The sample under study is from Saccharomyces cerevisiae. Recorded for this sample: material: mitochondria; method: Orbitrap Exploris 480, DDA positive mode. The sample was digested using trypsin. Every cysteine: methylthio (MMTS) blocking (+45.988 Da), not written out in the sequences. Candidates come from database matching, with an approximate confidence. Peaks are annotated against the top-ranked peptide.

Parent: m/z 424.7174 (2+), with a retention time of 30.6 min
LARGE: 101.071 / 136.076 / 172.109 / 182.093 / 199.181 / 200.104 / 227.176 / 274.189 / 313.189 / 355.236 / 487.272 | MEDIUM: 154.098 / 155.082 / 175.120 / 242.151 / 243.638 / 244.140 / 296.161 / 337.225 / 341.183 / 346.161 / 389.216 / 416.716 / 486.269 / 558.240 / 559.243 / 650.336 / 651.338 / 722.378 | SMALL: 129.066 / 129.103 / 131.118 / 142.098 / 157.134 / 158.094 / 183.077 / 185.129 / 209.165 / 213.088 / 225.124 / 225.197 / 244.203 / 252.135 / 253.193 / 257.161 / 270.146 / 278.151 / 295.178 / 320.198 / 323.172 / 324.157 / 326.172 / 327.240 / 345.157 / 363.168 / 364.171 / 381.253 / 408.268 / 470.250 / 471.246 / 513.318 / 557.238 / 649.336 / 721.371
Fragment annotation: a1 101.071, Imm-Y 136.076, y1-NH3 158.094, a2 172.109, y1 175.120, b2-H2O 182.093, b2-NH3 183.077, b2 200.104, internal PD 213.088, y4++ 243.638, y2-NH3 257.161, y2 274.189, b3-H2O 345.157, b3 363.168, y3 389.216, y4 486.269, b5-H2O 557.238, y5 649.336
Suggested sequence: QAYPDVR
Confidence: confident, 98%
Modified residues: none
Precursor error: +1.7 ppm
Backbone bonds with an ion: 5 of 6
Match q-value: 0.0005
Organism: Saccharomyces cerevisiae
Observed mass: 847.420 Da